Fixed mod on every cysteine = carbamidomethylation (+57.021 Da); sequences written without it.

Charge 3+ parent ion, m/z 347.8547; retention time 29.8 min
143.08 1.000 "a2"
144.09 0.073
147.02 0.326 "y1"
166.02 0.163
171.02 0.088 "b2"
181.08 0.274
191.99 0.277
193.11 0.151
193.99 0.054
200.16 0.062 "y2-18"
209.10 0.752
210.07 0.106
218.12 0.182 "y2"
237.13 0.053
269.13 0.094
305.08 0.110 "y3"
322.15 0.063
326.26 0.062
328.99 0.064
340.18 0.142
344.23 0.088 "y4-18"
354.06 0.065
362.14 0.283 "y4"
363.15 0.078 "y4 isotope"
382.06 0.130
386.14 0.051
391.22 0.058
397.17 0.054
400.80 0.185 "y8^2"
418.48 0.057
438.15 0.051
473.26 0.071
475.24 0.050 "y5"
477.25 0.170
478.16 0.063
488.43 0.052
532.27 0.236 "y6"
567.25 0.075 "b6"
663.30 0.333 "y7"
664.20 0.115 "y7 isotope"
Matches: {"GIAHMGIGSAK": "secure, 99%"}
Elemental formula: C44H76N14O13S; Calculated mass: 1040.5437 Da; Precursor mass error: -1.4 ppm; Share of listed intensity explained: 50%; Protein match: Cell division protein FtsZ (ftsZ, D6GRV7); Residues: 223-233; Neutral mass: 1040.542 Da; Order taken from the database: G1-I2

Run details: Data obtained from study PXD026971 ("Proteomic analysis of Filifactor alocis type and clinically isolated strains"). Sampled organism(s): Filifactor alocis. The peptides result from digestion with trypsin. Spectra were acquired by HCD fragmentation; the instrument was Orbitrap Fusion. Low-resolution MS/MS; allow 0.5 m/z on fragment masses.